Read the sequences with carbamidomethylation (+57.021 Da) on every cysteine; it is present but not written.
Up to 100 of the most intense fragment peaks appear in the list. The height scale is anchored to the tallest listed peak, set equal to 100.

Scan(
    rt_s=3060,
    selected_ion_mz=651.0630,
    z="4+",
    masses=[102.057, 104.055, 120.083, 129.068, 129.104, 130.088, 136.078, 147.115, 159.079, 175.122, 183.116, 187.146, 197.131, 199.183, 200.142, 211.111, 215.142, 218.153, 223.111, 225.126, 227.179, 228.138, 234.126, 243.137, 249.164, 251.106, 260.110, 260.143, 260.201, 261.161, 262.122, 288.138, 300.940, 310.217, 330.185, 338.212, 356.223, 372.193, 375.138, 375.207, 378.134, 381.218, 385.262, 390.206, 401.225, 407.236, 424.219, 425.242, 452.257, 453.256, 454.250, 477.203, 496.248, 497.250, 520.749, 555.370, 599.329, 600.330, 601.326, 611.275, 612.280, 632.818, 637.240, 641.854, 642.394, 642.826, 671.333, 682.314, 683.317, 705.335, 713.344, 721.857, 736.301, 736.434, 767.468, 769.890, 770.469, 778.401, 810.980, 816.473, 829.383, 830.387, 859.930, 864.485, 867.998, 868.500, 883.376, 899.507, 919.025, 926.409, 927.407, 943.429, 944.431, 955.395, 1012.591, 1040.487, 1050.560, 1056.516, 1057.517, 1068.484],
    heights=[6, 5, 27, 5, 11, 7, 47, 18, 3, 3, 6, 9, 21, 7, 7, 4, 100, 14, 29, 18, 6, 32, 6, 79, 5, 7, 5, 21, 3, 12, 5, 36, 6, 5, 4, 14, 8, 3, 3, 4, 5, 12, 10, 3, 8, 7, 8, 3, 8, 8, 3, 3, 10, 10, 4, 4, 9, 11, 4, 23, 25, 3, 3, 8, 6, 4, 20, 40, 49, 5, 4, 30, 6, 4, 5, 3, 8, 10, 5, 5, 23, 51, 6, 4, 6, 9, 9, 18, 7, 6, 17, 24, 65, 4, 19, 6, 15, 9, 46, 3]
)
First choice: MQDFDVFYLTGSDEHGQKIENK (prob. 99%)
Elemental formula: C114H169N29O39S; Theoretical neutral mass: 2600.1853 Da; Share of listed intensity explained: 19%; Bonds covered: 13 of 21; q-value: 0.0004; Neutral mass: 2600.223 Da; Order not shown by the fragments: M1-Q2, F4-D5, S12-H15, G16-I19
Fragment assignments: 147.115 is y1+, 261.161 is y2+, 390.206 is y3+, 816.473 is y7+, 642.826 is y11++, 671.333 is y12++, 721.857 is y13++, 778.401 is y14++, 859.930 is y15++, 260.110 is b2+, 375.138 is b3+, 637.240 is b5+, 736.301 is b6+, 883.376 is b7+, 129.104 is y1-H2O+, 130.088 is y1-NH3+, 372.193 is y3-H2O+, 713.344 is y13-NH3++, 769.890 is y14-NH3++, 378.134 is int(DFD), 477.203 is int(DFDV), 102.057 is E immonium, 104.055 is M immonium, 120.083 is F immonium, 136.078 is Y immonium
Likely interfering peptide: ELLNFADDYAK [z=2] - 218.153 is y2+, 243.137 is b2+, 356.223 is b3+, 381.218 is y3+, 496.248 is y4+, 611.275 is y5+, 682.314 is y6+, 829.383 is y7+, 943.429 is y8+, 1056.516 is y9+

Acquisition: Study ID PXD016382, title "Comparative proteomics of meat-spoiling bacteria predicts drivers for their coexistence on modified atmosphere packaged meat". Recorded for this sample: material: bacterial cells; medium: meat simulation medium; time: exponential growth phase. Protease used: trypsin. Mass spectrometer: Q Exactive HF-X. Fragmentation method: HCD.